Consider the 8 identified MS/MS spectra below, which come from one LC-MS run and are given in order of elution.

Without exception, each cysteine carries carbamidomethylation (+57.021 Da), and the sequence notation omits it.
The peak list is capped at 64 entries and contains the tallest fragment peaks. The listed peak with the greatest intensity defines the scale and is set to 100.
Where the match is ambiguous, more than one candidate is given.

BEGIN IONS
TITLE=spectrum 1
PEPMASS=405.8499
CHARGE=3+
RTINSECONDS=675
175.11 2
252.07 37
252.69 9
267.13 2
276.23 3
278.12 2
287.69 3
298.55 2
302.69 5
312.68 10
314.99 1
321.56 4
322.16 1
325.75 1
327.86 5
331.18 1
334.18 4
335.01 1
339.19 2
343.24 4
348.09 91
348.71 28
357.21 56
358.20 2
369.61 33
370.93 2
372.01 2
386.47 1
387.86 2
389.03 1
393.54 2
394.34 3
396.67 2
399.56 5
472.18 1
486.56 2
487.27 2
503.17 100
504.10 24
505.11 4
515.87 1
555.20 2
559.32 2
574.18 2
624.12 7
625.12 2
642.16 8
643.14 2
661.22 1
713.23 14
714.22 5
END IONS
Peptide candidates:
  HLSGCSAPACR | 99%
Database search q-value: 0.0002
Peak labels: y4 = 503.17 | y4++ = 252.07 | y5++ = 287.69 | b5 = 555.20 | b6 = 642.16 | b6++ = 321.56 | b7 = 713.23 | b7++ = 357.21 | b6-H2O++ = 312.68 | b7-H2O++ = 348.09 | y4 isotope = 504.10 | b6 isotope = 643.14 | b7 isotope = 714.22

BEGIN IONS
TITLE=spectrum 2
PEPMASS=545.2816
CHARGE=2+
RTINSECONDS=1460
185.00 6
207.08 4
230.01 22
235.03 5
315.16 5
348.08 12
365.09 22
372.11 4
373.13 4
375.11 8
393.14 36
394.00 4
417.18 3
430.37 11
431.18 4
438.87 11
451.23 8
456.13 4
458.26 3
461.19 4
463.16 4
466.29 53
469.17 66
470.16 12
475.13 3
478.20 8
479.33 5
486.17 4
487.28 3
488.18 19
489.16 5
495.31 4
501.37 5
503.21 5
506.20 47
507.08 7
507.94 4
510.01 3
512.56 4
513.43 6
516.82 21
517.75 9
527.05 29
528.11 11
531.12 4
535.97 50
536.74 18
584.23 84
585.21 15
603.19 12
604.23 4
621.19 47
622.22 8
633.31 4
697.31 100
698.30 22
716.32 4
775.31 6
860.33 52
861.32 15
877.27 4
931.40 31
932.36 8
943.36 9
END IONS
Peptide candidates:
  SAAYLDPGPAK | 99%
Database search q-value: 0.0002
Peak labels: y3 = 315.16 | y4 = 372.11 | y5 = 469.17 | y5++ = 235.03 | y6 = 584.23 | y7 = 697.31 | y8 = 860.33 | y9 = 931.40 | y9++ = 466.29 | b3 = 230.01 | b4 = 393.14 | b5 = 506.20 | b6 = 621.19 | b8 = 775.31 | b10 = 943.36 | y5-H2O = 451.23 | b4-H2O = 375.11 | b5-H2O = 488.18 | b6-H2O = 603.19 | a4 = 365.09 | a5 = 478.20 | prec-H2O++ = 535.97 | b4 isotope = 394.00 | y5 isotope = 470.16 | b5-H2O isotope = 489.16 | b5 isotope = 507.08 | y6 isotope = 585.21 | b6-H2O isotope = 604.23 | b6 isotope = 622.22 | y7 isotope = 698.30 | y8 isotope = 861.32 | y9 isotope = 932.36

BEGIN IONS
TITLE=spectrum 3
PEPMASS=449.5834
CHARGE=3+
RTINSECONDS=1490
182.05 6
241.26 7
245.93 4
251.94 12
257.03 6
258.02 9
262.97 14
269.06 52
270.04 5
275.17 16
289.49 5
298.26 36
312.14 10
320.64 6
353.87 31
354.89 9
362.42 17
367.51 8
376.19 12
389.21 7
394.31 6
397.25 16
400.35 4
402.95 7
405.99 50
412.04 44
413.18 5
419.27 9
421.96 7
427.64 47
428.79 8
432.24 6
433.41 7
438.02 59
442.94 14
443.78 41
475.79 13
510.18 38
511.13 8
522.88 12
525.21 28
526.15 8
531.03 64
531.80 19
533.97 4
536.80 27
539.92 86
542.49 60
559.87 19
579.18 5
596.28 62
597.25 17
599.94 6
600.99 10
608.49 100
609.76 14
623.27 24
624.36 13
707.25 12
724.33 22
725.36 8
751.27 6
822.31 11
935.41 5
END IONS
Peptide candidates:
  MHQLLQALHQK | 99%
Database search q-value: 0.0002
Peak labels: y2 = 275.17 | y4 = 525.21 | y5 = 596.28 | y6 = 724.33 | y7++ = 419.27 | y8++ = 475.79 | y9++ = 539.92 | y10++ = 608.49 | y10+++ = 405.99 | b2 = 269.06 | b3 = 397.25 | b4 = 510.18 | b5 = 623.27 | b5++ = 312.14 | b6 = 751.27 | b6++ = 376.19 | b7 = 822.31 | b8 = 935.41 | b9++ = 536.80 | b10++ = 600.99 | y2-H2O = 257.03 | y3 or b7++ = 412.04 | prec-H2O+++ = 443.78 | b4 isotope = 511.13 | y4 isotope = 526.15 | y5 isotope = 597.25 | y6 isotope = 725.36

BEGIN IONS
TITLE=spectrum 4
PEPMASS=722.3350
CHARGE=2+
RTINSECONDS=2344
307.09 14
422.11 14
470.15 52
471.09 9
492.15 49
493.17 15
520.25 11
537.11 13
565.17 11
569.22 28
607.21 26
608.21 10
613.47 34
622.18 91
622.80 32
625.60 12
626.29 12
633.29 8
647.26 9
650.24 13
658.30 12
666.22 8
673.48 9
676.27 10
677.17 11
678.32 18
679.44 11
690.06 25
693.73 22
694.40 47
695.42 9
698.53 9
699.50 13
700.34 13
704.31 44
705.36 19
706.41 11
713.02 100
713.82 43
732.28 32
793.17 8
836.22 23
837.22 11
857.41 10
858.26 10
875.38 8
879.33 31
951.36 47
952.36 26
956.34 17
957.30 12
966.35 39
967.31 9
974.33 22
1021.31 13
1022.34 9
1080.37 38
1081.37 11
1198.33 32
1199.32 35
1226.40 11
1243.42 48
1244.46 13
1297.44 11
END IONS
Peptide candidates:
  SIYNSFYVYCK | 99%
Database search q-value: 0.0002
Peak labels: y2 = 307.09 | y3 = 470.15 | y4 = 569.22 | y5 = 732.28 | y6 = 879.33 | y7 = 966.35 | y8 = 1080.37 | y9 = 1243.42 | y9++ = 622.18 | b5 = 565.17 | b7 = 875.38 | b8 = 974.33 | b10 = 1297.44 | y9-NH3 = 1226.40 | b7-H2O = 857.41 | b7-NH3 = 858.26 | b8-H2O = 956.34 | prec-H2O++ = 713.02 | y3 isotope = 471.09 | b8-H2O isotope = 957.30 | y7 isotope = 967.31 | y8 isotope = 1081.37 | y9 isotope = 1244.46

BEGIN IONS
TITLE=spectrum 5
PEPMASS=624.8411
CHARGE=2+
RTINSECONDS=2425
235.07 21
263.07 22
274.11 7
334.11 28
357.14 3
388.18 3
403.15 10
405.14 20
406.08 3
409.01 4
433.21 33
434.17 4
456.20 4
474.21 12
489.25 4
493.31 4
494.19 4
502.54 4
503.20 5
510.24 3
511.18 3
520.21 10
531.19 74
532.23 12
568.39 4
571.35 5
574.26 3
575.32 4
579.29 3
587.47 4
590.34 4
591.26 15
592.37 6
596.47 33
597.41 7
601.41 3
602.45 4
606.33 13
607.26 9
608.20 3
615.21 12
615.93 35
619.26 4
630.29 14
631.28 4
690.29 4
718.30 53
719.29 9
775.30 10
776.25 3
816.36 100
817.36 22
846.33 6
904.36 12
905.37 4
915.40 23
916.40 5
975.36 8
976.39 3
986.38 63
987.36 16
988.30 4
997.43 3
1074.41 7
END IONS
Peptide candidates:
  YVAVWVGAEVR | 99%
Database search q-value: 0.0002
Peak labels: y2 = 274.11 | y3 = 403.15 | y4 = 474.21 | y5 = 531.19 | y6 = 630.29 | y7 = 816.36 | y8 = 915.40 | y9 = 986.38 | b2 = 263.07 | b3 = 334.11 | b4 = 433.21 | b5 = 619.26 | b6 = 718.30 | b7 = 775.30 | b8 = 846.33 | b9 = 975.36 | b10 = 1074.41 | y4-H2O = 456.20 | a2 = 235.07 | a4 = 405.14 | a5 = 591.26 | a6 = 690.29 | prec-H2O++ = 615.93 | b4 isotope = 434.17 | y5 isotope = 532.23 | y6 isotope = 631.28 | b6 isotope = 719.29 | b7 isotope = 776.25 | y7 isotope = 817.36 | y8 isotope = 916.40 | b9 isotope = 976.39 | y9 isotope = 987.36

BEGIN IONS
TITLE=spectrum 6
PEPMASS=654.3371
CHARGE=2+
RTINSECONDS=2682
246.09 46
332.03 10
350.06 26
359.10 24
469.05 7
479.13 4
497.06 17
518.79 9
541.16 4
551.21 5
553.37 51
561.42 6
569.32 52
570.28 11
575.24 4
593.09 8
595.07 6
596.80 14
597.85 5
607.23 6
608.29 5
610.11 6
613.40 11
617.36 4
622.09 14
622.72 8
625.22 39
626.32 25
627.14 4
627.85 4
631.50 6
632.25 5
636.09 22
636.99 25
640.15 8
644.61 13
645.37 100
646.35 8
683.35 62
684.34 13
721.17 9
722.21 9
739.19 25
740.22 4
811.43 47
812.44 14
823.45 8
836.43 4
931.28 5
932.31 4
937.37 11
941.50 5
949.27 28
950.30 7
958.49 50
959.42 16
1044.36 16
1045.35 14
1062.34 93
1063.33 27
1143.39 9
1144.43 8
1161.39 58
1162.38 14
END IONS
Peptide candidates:
  DSM(+15.99)FQNPLIVK | 99%
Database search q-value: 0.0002
Peak labels: y2 = 246.09 | y3 = 359.10 | y5 = 569.32 | y6 = 683.35 | y7 = 811.43 | y8 = 958.49 | y9++ = 553.37 | y10++ = 596.80 | b3 = 350.06 | b4 = 497.06 | b5 = 625.22 | b6 = 739.19 | b8 = 949.27 | b9 = 1062.34 | b10 = 1161.39 | y8-NH3 = 941.50 | b3-H2O = 332.03 | b4-H2O = 479.13 | b5-H2O = 607.23 | b6-H2O = 721.17 | b8-H2O = 931.28 | b9-H2O = 1044.36 | b10-H2O = 1143.39 | a4 = 469.05 | prec-H2O++ = 645.37 | y5 isotope = 570.28 | y6 isotope = 684.34 | b6 isotope = 740.22 | y7 isotope = 812.44 | b8 isotope = 950.30 | y8 isotope = 959.42 | b9 isotope = 1063.33 | b10 isotope = 1162.38

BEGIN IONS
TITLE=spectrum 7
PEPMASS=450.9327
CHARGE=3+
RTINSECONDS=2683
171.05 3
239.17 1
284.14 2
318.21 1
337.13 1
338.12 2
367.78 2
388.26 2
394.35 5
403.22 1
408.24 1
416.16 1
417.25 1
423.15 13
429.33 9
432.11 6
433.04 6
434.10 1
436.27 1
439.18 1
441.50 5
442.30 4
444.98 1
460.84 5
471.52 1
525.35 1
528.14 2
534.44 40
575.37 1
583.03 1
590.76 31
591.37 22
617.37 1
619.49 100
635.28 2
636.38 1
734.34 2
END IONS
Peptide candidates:
  LGIFSVVSCLKK | 99%
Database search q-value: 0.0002
Peak labels: y5 = 635.28 | y8++ = 460.84 | y9++ = 534.44 | y10++ = 590.76 | y10+++ = 394.35 | y11++ = 619.49 | b2 = 171.05 | y5 isotope = 636.38

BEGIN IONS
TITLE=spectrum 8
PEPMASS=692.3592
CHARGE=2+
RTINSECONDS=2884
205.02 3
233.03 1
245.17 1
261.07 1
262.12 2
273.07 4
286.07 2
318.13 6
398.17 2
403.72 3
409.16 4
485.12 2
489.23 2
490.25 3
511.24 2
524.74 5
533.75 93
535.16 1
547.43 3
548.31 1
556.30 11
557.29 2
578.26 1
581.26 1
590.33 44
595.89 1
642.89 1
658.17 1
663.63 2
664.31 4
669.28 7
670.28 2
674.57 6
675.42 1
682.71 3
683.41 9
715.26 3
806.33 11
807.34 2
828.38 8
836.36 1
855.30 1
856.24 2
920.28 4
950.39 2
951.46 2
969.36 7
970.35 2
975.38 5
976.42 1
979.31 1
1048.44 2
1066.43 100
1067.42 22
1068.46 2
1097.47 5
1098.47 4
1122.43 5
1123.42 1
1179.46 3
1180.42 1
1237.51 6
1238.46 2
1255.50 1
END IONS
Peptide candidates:
  GFLPYHIFFDK | 99%
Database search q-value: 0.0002
Peak labels: y3 = 409.16 | y4 = 556.30 | y5 = 669.28 | y6 = 806.33 | y6++ = 403.72 | y7 = 969.36 | y8 = 1066.43 | y8++ = 533.75 | y9 = 1179.46 | y9++ = 590.33 | b2 = 205.02 | b3 = 318.13 | b5 = 578.26 | b6 = 715.26 | b7 = 828.38 | b8 = 975.38 | b9 = 1122.43 | b10 = 1237.51 | y8-H2O = 1048.44 | y8-H2O++ = 524.74 | prec-H2O++ = 683.41 | y4 isotope = 557.29 | y5 isotope = 670.28 | y6 isotope = 807.34 | y7 isotope = 970.35 | b8 isotope = 976.42 | y8 isotope = 1067.42 | b9 isotope = 1123.42 | y9 isotope = 1180.42 | b10 isotope = 1238.46

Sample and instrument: Synthetic tryptic peptides representing human proteins were made in pools of about 1,000 peptides and measured by LC-MS/MS. Runs differ by peptide pool and by fragmentation method (HCD, CID, ETD, EThCD), to build a spectral library for deep-learning spectrum prediction. Experimental condition: run type: standard; material: synthetic tryptic peptide pool. Spectra were recorded on Orbitrap Fusion ETD using CID fragmentation. Expect fragment mass errors of up to 0.5 m/z. Source: synthetic peptides.